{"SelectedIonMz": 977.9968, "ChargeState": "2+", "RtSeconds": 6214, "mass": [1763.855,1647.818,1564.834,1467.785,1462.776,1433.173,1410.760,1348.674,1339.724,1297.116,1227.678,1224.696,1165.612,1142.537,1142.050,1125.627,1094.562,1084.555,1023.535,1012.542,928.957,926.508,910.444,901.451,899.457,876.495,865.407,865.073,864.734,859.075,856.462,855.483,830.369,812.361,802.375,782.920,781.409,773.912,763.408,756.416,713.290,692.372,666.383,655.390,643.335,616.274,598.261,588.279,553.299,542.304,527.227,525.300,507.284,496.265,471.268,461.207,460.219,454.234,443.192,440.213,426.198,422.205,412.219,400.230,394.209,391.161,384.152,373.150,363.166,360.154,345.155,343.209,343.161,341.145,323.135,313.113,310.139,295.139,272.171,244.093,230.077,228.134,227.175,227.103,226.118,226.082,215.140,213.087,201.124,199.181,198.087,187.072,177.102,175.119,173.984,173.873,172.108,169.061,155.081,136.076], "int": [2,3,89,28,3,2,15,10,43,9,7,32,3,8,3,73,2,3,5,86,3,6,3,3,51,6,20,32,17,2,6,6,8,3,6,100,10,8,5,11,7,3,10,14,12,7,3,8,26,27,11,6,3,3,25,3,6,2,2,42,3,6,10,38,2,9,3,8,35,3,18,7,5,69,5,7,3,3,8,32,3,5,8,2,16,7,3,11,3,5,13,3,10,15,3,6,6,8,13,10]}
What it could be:
1. EGGFPGADVILDELAAGPAR (almost certain)
Monoisotopic mass: 1953.9796 Da
Mass error: -0.3 ppm
Share of listed intensity explained: 73%
Bonds covered: 16 of 19
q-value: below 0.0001
Protein: aminomethyltransferase (Pden_2348, A1B4J4)
Residues: 266-285
Protein's organism: Paracoccus denitrificans
Neutral mass: 1953.979 Da
Residues whose order the peaks leave open: E1-G2, D12-E13, P18-A19
Peak assignments:
| m/z | ion |
|---|---|
| 782.920 | y16^2+ |
| 1564.834 | y16 |
| 1012.542 | y10 |
| 1125.627 | y11 |
| 341.145 | internal PGAD |
| 899.457 | y9 |
| 1339.724 | y13 |
| 440.213 | internal PGADV |
| 400.230 | y4 |
| 363.166 | a4 |
| 244.093 | b3 |
| 1224.696 | y12 |
| 1467.785 | y15 |
| 542.304 | y6 |
| 553.299 | internal PGADVI |
| 471.268 | y5 |
| 226.118 | internal PGA |
| 1410.760 | y14 |
| 175.119 | y1 |
| 655.390 | y7 |
| 155.081 | internal PG |
| 527.227 | b6-18 |
| 391.161 | b4 |
| 588.279 | a7 |
| 830.369 | b9 |
| 169.061 | b2-18 |
| 227.175 | internal IL |
| 773.912 | y16-18^2+ |
| 373.150 | b4-18 |
| 713.290 | b8-18 |
| 343.209 | y3 |
| 226.082 | b3-18 |
| 616.274 | b7 |
| 856.462 | y17^2+ |
| 802.375 | a9 |
| 199.181 | internal IL-28 |
| 343.161 | internal GADV |
| 812.361 | b9-18 |
| 187.072 | b2 |
| 598.261 | b7-18 |

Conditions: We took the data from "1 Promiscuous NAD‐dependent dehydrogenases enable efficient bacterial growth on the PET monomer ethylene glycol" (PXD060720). Taxonomy: Paracoccus denitrificans SD1. Recorded for this sample: material: cells. Proteolysis was carried out with trypsin. These are HCD spectra acquired on Orbitrap Exploris 480.